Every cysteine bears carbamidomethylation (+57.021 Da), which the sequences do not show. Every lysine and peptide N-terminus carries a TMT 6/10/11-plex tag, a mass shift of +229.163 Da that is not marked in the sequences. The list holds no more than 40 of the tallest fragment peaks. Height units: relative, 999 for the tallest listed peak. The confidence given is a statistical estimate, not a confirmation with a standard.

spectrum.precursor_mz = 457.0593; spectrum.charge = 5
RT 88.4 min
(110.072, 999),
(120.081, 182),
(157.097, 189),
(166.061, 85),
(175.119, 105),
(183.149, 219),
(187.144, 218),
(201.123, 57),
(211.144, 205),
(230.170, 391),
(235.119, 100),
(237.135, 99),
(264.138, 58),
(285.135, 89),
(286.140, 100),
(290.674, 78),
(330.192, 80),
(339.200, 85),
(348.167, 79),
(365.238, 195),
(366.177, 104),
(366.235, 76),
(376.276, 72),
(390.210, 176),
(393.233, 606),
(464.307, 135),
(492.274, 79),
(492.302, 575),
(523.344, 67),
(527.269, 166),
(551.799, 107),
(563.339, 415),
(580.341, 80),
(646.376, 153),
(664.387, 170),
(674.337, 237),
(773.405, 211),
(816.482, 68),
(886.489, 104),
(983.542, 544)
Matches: {"YVATLGVEVHPLVFHTNR": 0.99}
Mods: only the fixed ones
Molecular formula: C103[13C]4H166N27[15N]O27
Intensity explained: 88%
Backbone bonds with an ion: 11 of 17
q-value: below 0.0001
Organism: Homo sapiens
Neutral mass: 2280.260 Da
Order not shown by the fragments: L5-H10, T16-N17
Identified fragments:
(110.072, 999) "Imm-H",
(120.081, 182) "Imm-F",
(157.097, 189) "internal-GV",
(166.061, 85) "?",
(175.119, 105) "y1",
(183.149, 219) "internal-PL-CO",
(187.144, 218) "?",
(201.123, 57) "?",
(211.144, 205) "internal-PL",
(230.170, 391) "tag ion",
(235.119, 100) "internal-HP",
(237.135, 99) "internal-VH",
(264.138, 58) "y4(2+)",
(285.135, 89) "internal-FH",
(286.140, 100) "internal-GVE",
(290.674, 78) "?",
(330.192, 80) "?",
(339.200, 85) "?",
(348.167, 79) "internal-EVH-H2O",
(365.238, 195) "a1",
(366.177, 104) "internal-EVH",
(366.235, 76) "?",
(376.276, 72) "?",
(390.210, 176) "y3",
(393.233, 606) "b1",
(464.307, 135) "a2",
(492.274, 79) "y8(2+)",
(492.302, 575) "b2",
(523.344, 67) "?",
(527.269, 166) "y4",
(551.799, 107) "y9-H2O(2+)",
(563.339, 415) "b3",
(580.341, 80) "?",
(646.376, 153) "b4-H2O",
(664.387, 170) "b4",
(674.337, 237) "y5",
(773.405, 211) "y6",
(816.482, 68) "b6-H2O",
(886.489, 104) "y7",
(983.542, 544) "y8"

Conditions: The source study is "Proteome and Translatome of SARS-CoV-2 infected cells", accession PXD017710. Sampled organism(s): Homo sapiens. Sample conditions: run type: fraction series; material: cells; fraction: 7. Digestion protease: trypsin. Instrument: Q Exactive HF; fragmentation: HCD.